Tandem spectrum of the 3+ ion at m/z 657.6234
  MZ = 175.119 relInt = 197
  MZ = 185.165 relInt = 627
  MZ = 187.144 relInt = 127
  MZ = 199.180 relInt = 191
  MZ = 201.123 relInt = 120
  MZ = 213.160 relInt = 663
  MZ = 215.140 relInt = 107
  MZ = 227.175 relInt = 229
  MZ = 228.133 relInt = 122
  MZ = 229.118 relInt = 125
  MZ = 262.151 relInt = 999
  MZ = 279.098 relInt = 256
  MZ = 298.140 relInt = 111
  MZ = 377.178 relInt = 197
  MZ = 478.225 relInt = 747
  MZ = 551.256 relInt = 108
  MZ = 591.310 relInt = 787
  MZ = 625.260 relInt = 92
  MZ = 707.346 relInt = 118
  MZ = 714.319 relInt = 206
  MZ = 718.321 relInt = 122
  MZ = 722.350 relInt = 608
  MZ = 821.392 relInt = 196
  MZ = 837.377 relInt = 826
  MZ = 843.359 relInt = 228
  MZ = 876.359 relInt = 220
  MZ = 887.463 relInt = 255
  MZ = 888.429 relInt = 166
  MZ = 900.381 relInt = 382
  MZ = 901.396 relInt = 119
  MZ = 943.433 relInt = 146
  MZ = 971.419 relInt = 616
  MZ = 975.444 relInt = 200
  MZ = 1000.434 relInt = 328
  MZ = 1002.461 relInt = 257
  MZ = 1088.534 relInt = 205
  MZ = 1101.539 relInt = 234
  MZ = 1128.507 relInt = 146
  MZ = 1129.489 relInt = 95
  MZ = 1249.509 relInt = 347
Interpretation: IEHGNYEGAYDMLTDSR
Match confidence: 99%
Mods: none
Molecular formula: C83H123N23O31S
Theoretical neutral mass: 1969.8476 Da
Intensity explained: 61%
Cleavages seen: 12 of 16
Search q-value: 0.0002
From protein: Uncharacterized protein aq_2175 (aq_2175, O67924)
Residues: 188-204
Residues the ladder does not order: I1-N5
Assignments:
  MZ = 175.119 relInt = 197 id = y1
  MZ = 185.165 relInt = 627 id = ?
  MZ = 187.144 relInt = 127 id = ?
  MZ = 199.180 relInt = 191 id = ?
  MZ = 201.123 relInt = 120 id = ?
  MZ = 213.160 relInt = 663 id = ?
  MZ = 215.140 relInt = 107 id = a2
  MZ = 227.175 relInt = 229 id = ?
  MZ = 228.133 relInt = 122 id = ?
  MZ = 229.118 relInt = 125 id = ?
  MZ = 262.151 relInt = 999 id = y2
  MZ = 279.098 relInt = 256 id = int. YD
  MZ = 298.140 relInt = 111 id = ?
  MZ = 377.178 relInt = 197 id = y3
  MZ = 478.225 relInt = 747 id = y4
  MZ = 551.256 relInt = 108 id = b5
  MZ = 591.310 relInt = 787 id = y5
  MZ = 625.260 relInt = 92 id = b11^2
  MZ = 707.346 relInt = 118 id = ?
  MZ = 714.319 relInt = 206 id = b6
  MZ = 718.321 relInt = 122 id = ?
  MZ = 722.350 relInt = 608 id = y6
  MZ = 821.392 relInt = 196 id = ?
  MZ = 837.377 relInt = 826 id = y7
  MZ = 843.359 relInt = 228 id = b7
  MZ = 876.359 relInt = 220 id = ?
  MZ = 887.463 relInt = 255 id = ?
  MZ = 888.429 relInt = 166 id = ?
  MZ = 900.381 relInt = 382 id = b8
  MZ = 901.396 relInt = 119 id = ?
  MZ = 943.433 relInt = 146 id = ?
  MZ = 971.419 relInt = 616 id = b9
  MZ = 975.444 relInt = 200 id = ?
  MZ = 1000.434 relInt = 328 id = y8
  MZ = 1002.461 relInt = 257 id = ?
  MZ = 1088.534 relInt = 205 id = ?
  MZ = 1101.539 relInt = 234 id = ?
  MZ = 1128.507 relInt = 146 id = y10
  MZ = 1129.489 relInt = 95 id = ?
  MZ = 1249.509 relInt = 347 id = b11

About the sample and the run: The biological material was derived from Aquifex aeolicus. The sample: strain: VF5; material: cells; medium: SME mineral medium with thiosulfate under H2/CO2; time: late exponential phase; extract: total protein extract (5% SDS), S-Trap digestion. The proteins underwent trypsin digestion. For these measurements the instrument was Q Exactive and fragmentation was done by HCD.